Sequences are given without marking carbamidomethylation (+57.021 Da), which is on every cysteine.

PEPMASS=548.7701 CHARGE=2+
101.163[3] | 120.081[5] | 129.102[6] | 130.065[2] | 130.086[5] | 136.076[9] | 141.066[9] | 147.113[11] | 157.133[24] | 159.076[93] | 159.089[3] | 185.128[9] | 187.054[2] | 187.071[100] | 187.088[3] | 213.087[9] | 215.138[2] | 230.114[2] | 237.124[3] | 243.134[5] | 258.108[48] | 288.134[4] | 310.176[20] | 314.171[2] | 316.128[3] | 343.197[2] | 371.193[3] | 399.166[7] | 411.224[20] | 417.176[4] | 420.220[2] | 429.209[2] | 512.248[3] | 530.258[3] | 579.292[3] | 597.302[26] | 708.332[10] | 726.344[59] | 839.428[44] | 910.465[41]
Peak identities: 147.113 y1 +K; 310.176 y2 +Y; 411.224 y3 +T; 597.302 y4 +W; 726.344 y5 +E; 839.428 y6 +I; 420.220 y6++; 910.465 y7 +A; 187.071 b2 +DA; 258.108 b3 +A; 371.193 b4 +I; 129.102 y1-H2O; 130.086 y1-NH3; 579.292 y4-H2O; 708.332 y5-H2O; 159.076 a2; 230.114 a3; 343.197 a4; 157.133 int AI-CO; 185.128 int AI; 215.138 int IE-CO; 243.134 int IE; 288.134 int WT; 314.171 int AIE; 316.128 int EW; 399.166 int EWT-H2O; 417.176 int EWT; 429.209 int IEW; 530.258 int IEWT; 136.076 imm(Y); 159.089 imm(W)
Candidates:
  DAAIEWTYK | 99%
Mods: none | Molecular formula: C51H73N11O16 | Error: +1.8 ppm | Matched intensity: 94% | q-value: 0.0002 | Protein: glutathione transferase (AXG93_2752s2040, A0A176VTQ0) | Species: Marchantia polymorpha | Neutral mass: 1095.526 Da | Residues whose order the peaks leave open: D1-A2

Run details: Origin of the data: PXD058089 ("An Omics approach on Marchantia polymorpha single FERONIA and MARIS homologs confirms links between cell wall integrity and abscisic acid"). Sampled organism(s): Marchantia polymorpha. Proteolysis: trypsin. The peptide ions were fragmented by HCD; the mass spectrometer was Q Exactive Plus.